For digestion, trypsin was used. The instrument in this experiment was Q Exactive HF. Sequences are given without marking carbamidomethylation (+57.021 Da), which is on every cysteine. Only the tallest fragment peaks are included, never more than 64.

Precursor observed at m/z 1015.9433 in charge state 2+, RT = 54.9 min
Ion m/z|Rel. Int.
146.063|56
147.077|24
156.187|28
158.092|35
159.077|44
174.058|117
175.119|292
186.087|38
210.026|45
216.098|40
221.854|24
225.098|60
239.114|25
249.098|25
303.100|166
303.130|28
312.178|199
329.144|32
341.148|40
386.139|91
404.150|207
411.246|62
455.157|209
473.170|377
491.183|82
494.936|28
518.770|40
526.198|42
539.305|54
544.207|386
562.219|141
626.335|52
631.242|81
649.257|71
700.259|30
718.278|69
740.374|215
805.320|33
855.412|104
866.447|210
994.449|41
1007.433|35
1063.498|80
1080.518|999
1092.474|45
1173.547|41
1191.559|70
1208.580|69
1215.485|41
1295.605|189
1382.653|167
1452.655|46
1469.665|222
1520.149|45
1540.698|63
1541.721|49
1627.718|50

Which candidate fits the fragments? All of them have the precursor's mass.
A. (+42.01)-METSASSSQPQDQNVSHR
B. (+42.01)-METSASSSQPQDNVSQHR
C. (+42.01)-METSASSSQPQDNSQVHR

Best fit: C
Matched b and y ions: 17 for A, 18 for B and 20 for C.

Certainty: very high, 99%
Interpreted peaks:
a1 146.063
y1-NH3 158.092
int SA 159.077
b1 174.058
y1 175.119
int SQ 216.098
b2 303.100
int SSQ 303.130
y2 312.178
int PQD 341.148
b3-H2O 386.139
b3 404.150
y3 411.246
b4-H2O 473.170
b4 491.183
y4 539.305
b5-H2O 544.207
b5 562.219
y5 626.335
b6-H2O 631.242
b6 649.257
b7-H2O 718.278
y6 740.374
y7 855.412
prec-NH3++ 1007.433
y9-NH3 1063.498
y9 1080.518
y10-NH3 1191.559
y10 1208.580
y11 1295.605
y12 1382.653
y13-NH3 1452.655
y13 1469.665
y14 1540.698
y15 1627.718